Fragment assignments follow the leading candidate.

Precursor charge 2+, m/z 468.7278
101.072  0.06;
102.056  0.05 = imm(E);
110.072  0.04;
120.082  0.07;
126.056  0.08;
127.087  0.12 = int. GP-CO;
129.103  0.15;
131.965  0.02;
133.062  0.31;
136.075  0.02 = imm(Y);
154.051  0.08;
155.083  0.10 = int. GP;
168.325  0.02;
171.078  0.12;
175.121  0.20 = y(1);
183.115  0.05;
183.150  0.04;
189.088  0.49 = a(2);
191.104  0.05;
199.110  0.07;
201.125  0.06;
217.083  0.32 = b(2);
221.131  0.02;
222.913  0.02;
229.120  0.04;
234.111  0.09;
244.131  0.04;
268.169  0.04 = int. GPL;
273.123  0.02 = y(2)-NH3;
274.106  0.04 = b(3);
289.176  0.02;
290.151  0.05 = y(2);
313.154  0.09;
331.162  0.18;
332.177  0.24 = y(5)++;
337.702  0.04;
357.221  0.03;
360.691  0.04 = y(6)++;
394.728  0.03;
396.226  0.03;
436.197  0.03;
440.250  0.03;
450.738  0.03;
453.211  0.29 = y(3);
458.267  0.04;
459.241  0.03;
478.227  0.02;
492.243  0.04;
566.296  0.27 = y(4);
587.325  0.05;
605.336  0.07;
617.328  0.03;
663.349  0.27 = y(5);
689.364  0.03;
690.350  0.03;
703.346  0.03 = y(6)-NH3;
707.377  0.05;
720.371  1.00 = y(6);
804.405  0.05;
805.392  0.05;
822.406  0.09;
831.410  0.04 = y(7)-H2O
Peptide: SEGPLYDR
Assignment confidence: 99%
Modifications: none
Formula: C40H61N11O15
Calculated mass: 935.4349 Da
Precursor mass error: +6.6 ppm
Bonds covered: 6 of 7
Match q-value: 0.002
Measured neutral mass: 935.441 Da
Termini: one end was not made by the enzyme
Order not shown by the fragments: S1-E2

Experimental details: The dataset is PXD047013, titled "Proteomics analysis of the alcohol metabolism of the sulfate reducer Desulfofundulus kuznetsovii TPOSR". Sample species: Desulfofundulus sp. TPOSR. Conditions of this sample: strain: TPOSR (DSM 110707); genome: GCF_011393055.1; material: cells; treatment: methanol (20 mM) as electron donor; time: mid-exponential phase. enzyme=trypsin. For these measurements the instrument was Orbitrap Exploris 480 and fragmentation was done by HCD.